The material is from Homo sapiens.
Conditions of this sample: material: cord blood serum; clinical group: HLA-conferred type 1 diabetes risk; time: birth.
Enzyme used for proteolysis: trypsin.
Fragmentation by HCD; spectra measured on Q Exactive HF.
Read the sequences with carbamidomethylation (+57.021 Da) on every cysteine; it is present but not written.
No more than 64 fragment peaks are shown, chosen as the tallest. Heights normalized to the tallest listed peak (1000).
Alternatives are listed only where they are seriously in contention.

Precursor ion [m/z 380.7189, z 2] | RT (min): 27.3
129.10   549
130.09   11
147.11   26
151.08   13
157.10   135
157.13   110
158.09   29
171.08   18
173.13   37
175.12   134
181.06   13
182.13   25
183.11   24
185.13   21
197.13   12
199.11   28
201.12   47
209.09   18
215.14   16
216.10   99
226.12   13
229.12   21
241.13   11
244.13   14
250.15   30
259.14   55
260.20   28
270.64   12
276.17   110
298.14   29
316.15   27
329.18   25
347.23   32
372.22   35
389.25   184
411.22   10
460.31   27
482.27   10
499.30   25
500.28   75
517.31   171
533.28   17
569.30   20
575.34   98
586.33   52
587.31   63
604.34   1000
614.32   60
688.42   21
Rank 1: (carb)-LSGATIR (80%)
Identified fragments: {"a1": 129.10, "b1": 157.10, "y1-NH3": 158.09, "y1": 175.12, "internal-TI-H2O": 197.13, "internal-TI": 215.14, "internal-SGA": 216.10, "b2-H2O": 226.12, "b2": 244.13, "y5-H2O^2": 250.15, "y3-NH3": 372.22, "y3": 389.25, "y5-H2O": 499.30, "y5-NH3": 500.28, "y5": 517.31, "y6-H2O": 586.33, "y6-NH3": 587.31, "y6": 604.34}